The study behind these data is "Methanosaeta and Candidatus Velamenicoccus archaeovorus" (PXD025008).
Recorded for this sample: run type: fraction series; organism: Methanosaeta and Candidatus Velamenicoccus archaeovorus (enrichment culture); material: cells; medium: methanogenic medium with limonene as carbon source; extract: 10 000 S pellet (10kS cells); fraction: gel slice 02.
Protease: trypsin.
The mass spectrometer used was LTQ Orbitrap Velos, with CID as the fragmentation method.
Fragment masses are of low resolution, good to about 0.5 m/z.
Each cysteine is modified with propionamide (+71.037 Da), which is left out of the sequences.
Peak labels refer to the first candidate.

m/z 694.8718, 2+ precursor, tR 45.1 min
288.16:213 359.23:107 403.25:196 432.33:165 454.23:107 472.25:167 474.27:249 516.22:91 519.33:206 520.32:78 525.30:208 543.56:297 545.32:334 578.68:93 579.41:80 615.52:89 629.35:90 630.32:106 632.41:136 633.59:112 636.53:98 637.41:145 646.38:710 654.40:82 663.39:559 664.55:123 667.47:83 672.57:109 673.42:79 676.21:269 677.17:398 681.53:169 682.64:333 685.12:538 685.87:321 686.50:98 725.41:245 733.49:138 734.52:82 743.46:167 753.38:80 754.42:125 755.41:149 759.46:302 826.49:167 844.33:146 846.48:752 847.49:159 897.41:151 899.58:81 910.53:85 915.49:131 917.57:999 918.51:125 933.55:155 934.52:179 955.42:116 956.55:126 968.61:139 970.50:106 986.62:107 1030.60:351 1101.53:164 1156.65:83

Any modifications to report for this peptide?
Negative.

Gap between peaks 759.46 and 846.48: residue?
The gap amounts to 87.02; the matching residue is serine (S) at residue mass 87.03.

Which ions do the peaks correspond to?
y2 +IR at 288.16, y3 +D at 403.25, y4 +A at 474.27, y5 +A at 545.32, y6 +T at 646.38, y7 +L at 759.46, y8 +S at 846.48, y9 +A at 917.57, y10 +I at 1030.60, b4 at 359.23, b5 +I at 472.25, b7 +AS at 630.32, b8 +L at 743.46, b9 +T at 844.33, b10 +A at 915.49, b11 +A at 986.62, b12 +D at 1101.53, y6-NH3 at 629.35, b5-H2O at 454.23, b6-H2O at 525.30, b8-H2O at 725.41, b9-H2O at 826.49, b10-H2O at 897.41, b11-H2O at 968.61, precursor-H2O(2+) at 685.87, y8+i at 847.49, y9+i at 918.51

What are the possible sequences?
TAGEIASLTAADIR - 99%

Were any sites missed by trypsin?
Zero.